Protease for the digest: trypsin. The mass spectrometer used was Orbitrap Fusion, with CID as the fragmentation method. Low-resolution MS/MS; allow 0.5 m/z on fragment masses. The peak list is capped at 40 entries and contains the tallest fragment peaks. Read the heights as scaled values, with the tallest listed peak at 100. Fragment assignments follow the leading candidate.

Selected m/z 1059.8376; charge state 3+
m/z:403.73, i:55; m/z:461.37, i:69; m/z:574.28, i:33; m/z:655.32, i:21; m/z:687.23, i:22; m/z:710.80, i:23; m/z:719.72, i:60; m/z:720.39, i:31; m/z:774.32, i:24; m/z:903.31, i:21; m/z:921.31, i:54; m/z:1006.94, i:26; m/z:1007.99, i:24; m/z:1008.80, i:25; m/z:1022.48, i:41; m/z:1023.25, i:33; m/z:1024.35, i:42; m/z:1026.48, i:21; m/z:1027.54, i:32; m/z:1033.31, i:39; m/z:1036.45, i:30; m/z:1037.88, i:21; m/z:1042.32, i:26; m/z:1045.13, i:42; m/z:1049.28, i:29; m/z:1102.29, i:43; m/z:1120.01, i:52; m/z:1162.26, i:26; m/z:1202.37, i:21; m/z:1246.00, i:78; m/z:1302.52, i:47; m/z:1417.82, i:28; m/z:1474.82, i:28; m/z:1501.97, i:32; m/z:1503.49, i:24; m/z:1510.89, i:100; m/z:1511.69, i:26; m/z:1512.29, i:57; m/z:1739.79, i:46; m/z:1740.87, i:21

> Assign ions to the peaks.
y19++ at 1246.00 | y5++ or b6++ at 461.37 | y10++ at 719.72 | y4++ at 403.73 | y5 or b6 at 921.31 | b18-H2O++ or y17-H2O++ at 1120.01 | y20++ at 1302.52 | b13 at 1739.79 | b3 at 574.28 | y6 at 1036.45 | b7 at 1049.28 | y22++ at 1417.82 | y15++ at 1008.80 | b5 at 774.32 | b4 at 687.23 | y18++ at 1202.37 | y9++ at 655.32 | b6-H2O or y5-H2O at 903.31 | b13 M+1 at 1740.87

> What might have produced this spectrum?
(+229.16)-NTEISFQLGEEFDETTADDRNC(+57.02)K(+229.16) - 99%

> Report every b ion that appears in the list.
b3, b4, b5, b7 and b13.